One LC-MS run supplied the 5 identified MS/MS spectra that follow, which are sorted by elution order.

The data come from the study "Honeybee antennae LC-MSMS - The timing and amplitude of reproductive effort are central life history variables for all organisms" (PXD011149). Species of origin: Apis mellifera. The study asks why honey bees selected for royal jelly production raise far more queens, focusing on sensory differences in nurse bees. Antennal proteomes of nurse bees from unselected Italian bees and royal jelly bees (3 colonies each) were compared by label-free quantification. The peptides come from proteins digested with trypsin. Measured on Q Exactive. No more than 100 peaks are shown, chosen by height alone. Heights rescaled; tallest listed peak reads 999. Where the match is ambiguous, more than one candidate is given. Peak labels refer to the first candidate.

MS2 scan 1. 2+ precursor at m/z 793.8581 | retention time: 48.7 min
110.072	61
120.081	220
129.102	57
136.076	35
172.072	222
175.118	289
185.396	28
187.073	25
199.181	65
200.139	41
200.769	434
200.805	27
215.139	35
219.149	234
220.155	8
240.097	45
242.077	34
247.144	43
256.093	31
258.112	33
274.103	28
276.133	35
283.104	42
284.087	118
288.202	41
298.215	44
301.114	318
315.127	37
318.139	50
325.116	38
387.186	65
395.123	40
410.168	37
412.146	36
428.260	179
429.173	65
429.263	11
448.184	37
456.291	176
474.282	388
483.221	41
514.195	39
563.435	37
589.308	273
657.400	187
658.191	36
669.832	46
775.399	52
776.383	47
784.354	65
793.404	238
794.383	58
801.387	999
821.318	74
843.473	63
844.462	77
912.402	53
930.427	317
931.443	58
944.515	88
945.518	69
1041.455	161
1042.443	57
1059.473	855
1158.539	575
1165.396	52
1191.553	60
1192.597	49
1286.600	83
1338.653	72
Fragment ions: 175.118 (y_1 +R); 288.202 (y_2 +L); 474.282 (y_3 +W); 589.308 (y_4 +D); 801.387 (y_6 +PD); 930.427 (y_7 +E); 1059.473 (y_8 +E); 1158.539 (y_9 +V); 1286.600 (y_10 +Q); 172.072 (b_2 +NG); 301.114 (b_3 +E); 429.173 (b_4 +Q); 784.354 (y_6-NH3); 1041.455 (y_8-H2O); 1042.443 (y_8-NH3); 283.104 (b_3-H2O); 284.087 (b_3-NH3); 412.146 (b_4-NH3); 187.073 (int GE); 315.127 (int GEQ); 514.195 (int PDDW)
Leading candidate: NGEQVEEPDDWLR [0.99]
Intensity explained: 58% | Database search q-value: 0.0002 | Neutral mass: 1585.702 Da
Another precursor seems to contribute: VFFDMTADTKPVGR/2 at m/z 792.40, with 247.144 (b_2); 428.260 (y_4); 657.400 (y_6); 843.473 (y_8); 944.515 (y_9)

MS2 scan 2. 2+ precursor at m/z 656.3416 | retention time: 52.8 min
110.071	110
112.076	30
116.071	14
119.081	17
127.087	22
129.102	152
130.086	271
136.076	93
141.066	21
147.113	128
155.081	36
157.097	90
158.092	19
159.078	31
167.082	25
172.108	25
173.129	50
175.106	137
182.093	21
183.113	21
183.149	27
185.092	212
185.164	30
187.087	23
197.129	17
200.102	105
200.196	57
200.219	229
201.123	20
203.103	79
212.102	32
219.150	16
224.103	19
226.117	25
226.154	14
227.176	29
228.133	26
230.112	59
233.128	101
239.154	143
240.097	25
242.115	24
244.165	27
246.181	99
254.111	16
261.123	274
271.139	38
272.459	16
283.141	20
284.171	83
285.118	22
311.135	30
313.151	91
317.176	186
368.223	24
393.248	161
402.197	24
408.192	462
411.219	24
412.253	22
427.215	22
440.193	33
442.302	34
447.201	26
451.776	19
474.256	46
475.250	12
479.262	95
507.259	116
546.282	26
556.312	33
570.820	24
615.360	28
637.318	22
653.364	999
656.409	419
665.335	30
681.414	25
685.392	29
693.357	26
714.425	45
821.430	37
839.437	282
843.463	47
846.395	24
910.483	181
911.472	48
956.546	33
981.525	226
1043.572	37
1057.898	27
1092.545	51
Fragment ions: 147.113 (y_1 +K); 246.181 (y_2 +V); 393.248 (y_3 +F); 556.312 (y_4 +Y); 653.364 (y_5 +P); 839.437 (y_6 +W); 910.483 (y_7 +A); 981.525 (y_8 +A); 203.103 (b_2 +TT); 402.197 (b_4 +QA); 129.102 (y_1-H2O); 130.086 (y_1-NH3); 1092.545 (y_9-NH3); 185.092 (b_2-H2O); 313.151 (b_3-H2O); 175.106 (a_2); 172.108 (int QA-CO); 200.102 (int QA); 212.102 (int TQ-H2O); 230.112 (int TQ); 233.128 (int PY-CO); 261.123 (int PY); 271.139 (int QAA); 408.192 (int PYF); 447.201 (int WPY); 507.259 (int PYFV); 136.076 (immonium Y)
Leading candidate: TTQAAWPYFVK [0.99]
Intensity explained: 61% | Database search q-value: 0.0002 | Neutral mass: 1310.669 Da

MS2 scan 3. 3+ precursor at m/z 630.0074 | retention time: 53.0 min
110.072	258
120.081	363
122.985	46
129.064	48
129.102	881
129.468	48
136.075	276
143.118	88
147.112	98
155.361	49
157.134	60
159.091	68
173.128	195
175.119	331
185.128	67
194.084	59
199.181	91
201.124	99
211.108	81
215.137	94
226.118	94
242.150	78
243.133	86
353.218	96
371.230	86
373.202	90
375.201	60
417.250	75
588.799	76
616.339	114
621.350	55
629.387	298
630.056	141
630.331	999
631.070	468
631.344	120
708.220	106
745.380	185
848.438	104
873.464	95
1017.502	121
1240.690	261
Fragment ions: 175.119 (y_1 +R); 375.201 (y_3 +AE); 616.339 (y_5 +QL); 745.380 (y_6 +E); 373.202 (y_6++); 873.464 (y_7 +K); 371.230 (b_3 +KIE); 353.218 (b_3-H2O); 848.438 (b_15-H2O++)
Leading candidate: KIETEVSDLKEQLAER [0.90]
Intensity explained: 16% | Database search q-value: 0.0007 | Neutral mass: 1887.000 Da

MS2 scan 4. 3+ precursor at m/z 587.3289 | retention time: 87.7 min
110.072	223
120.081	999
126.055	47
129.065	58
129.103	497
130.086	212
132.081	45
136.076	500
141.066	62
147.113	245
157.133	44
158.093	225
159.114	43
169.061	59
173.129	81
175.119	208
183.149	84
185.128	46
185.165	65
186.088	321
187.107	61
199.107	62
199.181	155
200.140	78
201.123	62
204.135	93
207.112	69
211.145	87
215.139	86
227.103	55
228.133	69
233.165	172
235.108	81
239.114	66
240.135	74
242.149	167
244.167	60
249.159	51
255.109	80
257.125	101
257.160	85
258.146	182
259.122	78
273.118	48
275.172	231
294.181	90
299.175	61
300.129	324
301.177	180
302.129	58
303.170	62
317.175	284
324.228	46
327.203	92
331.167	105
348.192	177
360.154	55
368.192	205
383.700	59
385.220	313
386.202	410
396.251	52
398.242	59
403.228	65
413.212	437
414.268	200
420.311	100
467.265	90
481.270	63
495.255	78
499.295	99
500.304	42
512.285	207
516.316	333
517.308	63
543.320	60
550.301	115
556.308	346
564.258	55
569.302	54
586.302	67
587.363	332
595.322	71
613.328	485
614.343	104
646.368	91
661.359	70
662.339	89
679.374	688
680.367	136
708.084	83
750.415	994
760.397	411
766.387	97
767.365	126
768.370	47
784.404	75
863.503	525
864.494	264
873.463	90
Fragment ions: 147.113 (y_1 +K); 275.172 (y_2 +Q); 403.228 (y_3 +Q); 516.316 (y_4 +L); 679.374 (y_5 +Y); 750.415 (y_6 +A); 863.503 (y_7 +I); 186.088 (b_2 +NA); 300.129 (b_3 +N); 413.212 (b_4 +L); 512.285 (b_5 +V); 569.302 (b_6 +G); 784.404 (b_8 +QS); 129.103 (y_1-H2O); 130.086 (y_1-NH3); 257.160 (y_2-H2O); 258.146 (y_2-NH3); 385.220 (y_3-H2O); 386.202 (y_3-NH3); 499.295 (y_4-NH3); 662.339 (y_5-NH3); 169.061 (b_2-NH3); 495.255 (b_5-NH3); 766.387 (b_8-H2O); 767.365 (b_8-NH3); 158.093 (a_2); 157.133 (int IA-CO); 173.129 (int SI-CO); 185.128 (int IA); 200.140 (int NL-CO); 201.123 (int SI); 207.112 (int AY-CO); 228.133 (int NL); 235.108 (int AY); 242.149 (int LQ); 255.109 (int GQS-H2O); 257.125 (int QQ); 273.118 (int GQS); 327.203 (int NLV); 348.192 (int IAY); 398.242 (int ANLV); 136.076 (immonium Y); 768.370 (b_8-NH3 M+1)
Leading candidate: NANLVGQSIIAYLQQK [0.99]
Intensity explained: 54% | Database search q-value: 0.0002 | Neutral mass: 1758.965 Da

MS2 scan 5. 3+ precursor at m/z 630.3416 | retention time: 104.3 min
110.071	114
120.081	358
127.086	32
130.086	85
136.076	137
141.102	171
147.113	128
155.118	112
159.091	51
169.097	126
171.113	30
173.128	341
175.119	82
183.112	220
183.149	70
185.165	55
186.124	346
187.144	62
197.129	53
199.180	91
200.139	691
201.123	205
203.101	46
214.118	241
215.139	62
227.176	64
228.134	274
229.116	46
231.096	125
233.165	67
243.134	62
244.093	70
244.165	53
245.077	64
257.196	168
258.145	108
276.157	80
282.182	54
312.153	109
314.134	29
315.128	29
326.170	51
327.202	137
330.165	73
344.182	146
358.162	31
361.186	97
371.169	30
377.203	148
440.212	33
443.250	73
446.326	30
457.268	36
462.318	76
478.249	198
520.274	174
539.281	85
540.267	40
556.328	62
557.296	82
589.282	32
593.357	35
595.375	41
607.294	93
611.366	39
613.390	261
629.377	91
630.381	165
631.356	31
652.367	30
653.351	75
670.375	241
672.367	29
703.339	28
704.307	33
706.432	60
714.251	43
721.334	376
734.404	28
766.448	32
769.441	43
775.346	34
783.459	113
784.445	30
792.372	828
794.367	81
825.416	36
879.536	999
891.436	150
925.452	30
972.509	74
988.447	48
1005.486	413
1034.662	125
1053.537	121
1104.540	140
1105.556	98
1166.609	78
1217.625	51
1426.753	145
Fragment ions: 147.113 (y_1 +K); 276.157 (y_2 +E); 520.274 (y_4 +PF); 734.404 (y_6 +TL); 972.509 (y_8 +TH); 201.123 (b_2 +SL); 130.086 (y_1-NH3); 258.145 (y_2-H2O); 478.249 (y_8-NH3++); 183.112 (b_2-H2O); 653.351 (b_6-H2O); 173.128 (a_2); 110.071 (immonium H); 120.081 (immonium F)
Leading candidate: SLILDEFVTHTLPFEK [0.90]
Intensity explained: 18% | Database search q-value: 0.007 | Neutral mass: 1888.003 Da